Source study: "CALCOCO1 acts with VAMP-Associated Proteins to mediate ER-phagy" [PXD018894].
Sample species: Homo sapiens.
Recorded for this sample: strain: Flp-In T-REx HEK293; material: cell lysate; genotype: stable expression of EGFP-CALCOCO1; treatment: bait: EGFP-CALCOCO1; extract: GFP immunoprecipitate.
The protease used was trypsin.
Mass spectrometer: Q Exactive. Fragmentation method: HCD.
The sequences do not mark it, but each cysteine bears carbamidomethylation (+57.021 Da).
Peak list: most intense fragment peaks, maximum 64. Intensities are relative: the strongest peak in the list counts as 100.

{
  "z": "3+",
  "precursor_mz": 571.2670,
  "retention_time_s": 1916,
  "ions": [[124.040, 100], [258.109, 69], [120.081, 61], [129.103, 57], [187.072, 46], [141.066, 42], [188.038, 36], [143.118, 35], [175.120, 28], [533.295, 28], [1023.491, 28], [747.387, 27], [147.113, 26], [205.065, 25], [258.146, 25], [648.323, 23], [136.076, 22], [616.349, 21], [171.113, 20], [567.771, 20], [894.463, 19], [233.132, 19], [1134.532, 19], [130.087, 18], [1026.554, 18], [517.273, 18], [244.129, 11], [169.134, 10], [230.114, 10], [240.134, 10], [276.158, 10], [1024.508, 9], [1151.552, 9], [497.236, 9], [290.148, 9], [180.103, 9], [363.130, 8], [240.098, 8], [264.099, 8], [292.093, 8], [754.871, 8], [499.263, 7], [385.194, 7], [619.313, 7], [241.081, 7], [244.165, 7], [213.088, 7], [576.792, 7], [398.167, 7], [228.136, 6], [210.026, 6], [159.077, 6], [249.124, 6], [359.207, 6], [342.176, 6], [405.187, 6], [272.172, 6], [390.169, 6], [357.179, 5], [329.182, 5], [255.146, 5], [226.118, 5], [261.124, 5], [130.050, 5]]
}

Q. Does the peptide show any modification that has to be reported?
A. Yes. Reportable: oxidation on M2.

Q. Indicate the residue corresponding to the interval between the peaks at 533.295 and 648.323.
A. The separation is 115.028, consistent with aspartate (D) at residue mass 115.027.

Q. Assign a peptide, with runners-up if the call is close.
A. GM(ox)GEAVQEFVDKEEK
Match confidence: near certain

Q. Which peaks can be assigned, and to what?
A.
int GEA 258.109
imm F 120.081
y1-H2O 129.103
b2-CH4SO 141.066
y4 533.295
y8 1023.491
y6 747.387
y1 147.113
b2 205.065
y2-H2O 258.146
y5 648.323
y9-NH3(2+) 567.771
y7 894.463
y9-NH3 1134.532
y1-NH3 130.087
y2 276.158
y9 1151.552
b6-CH4SO 497.236
int GEA-H2O 240.098
b5-CH4SO 398.167
int VQE 357.179

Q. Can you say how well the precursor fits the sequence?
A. Computed m/z 571.2663, giving +1.2 ppm error.

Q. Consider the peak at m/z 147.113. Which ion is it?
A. You are looking at y1 at m/z 147.113, which corresponds to the last residue (K), charge 1+.

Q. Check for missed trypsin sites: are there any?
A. Yes, 1: after K12.